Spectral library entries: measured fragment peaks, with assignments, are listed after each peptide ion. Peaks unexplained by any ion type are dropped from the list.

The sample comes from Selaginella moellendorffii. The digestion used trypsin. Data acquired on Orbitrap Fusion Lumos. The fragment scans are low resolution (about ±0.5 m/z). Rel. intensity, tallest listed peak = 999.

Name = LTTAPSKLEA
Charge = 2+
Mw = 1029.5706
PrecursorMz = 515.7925
{215.2, 84} b2
{298.2, 65} b3-18
{322.9, 83} y6(2+)
{369.3, 198} b4-18
{370.4, 39} b4-18+i
{387.3, 215} b4
{388.3, 36} b4+i
{399.9, 307} y8-18(2+)
{471.5, 999} b9(2+)
{507.1, 851} parent-18(2+)
{626.6, 68} y6-18
{644.6, 807} y6
{645.5, 301} y6+i
{715.6, 122} y7
{716.6, 52} y7+i
{812.7, 122} b8
{813.7, 58} b8+i
{816.6, 483} y8
{817.6, 200} y8+i
{941.7, 82} b9
{942.7, 50} b9+i
Confidence: 99%